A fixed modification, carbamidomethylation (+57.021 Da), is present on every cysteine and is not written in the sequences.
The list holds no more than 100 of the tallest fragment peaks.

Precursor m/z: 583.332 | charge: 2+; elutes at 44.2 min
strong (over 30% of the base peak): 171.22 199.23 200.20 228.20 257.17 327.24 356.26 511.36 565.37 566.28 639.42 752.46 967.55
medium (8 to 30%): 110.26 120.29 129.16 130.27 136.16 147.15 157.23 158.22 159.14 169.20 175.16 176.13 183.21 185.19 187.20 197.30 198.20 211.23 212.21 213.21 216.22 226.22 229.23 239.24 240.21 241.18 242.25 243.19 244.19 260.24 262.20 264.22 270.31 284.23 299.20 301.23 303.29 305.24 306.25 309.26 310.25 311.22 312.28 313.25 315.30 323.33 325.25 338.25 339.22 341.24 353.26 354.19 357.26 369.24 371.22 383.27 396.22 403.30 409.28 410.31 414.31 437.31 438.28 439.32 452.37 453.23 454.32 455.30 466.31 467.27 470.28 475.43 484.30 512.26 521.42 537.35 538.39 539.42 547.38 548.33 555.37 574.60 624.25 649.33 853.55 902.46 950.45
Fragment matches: 129.16 y(1)-H2O, 147.15 y(1), 171.22 a(2), 187.20 y(2)-NH3, 199.23 b(2), 301.23 y(3), 313.25 b(3), 396.22 b(4)-H2O or y(4)-H2O, 414.31 y(4) or b(4), 511.36 y(5), 512.26 y(5) 13C, 565.37 y(6)-NH3, 574.60 parent-H2O^2+, 639.42 y(7), 752.46 y(8), 853.55 y(9), 967.55 y(10)
Proposed sequence: VVNTLGAPID(-18.01)GK, very likely, 85% or other, long shot, 15%
Modified residues: dehydration on D10 | Calculated monoisotopic mass: 1164.6503 Da | Intensity explained: 32% | Precursor neutral mass: 1164.649 Da | Residues the ladder does not order: G6-A7, P8-I9, D10-G11

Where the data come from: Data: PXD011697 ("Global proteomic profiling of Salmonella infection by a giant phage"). Conditions of this sample: organism: Salmonella enterica serovar Typhimurium; material: cells; medium: M9CA medium with glucose. The sample was digested using trypsin. Spectra were acquired on Orbitrap Fusion Lumos. Low-resolution MS/MS; allow 0.5 m/z on fragment masses.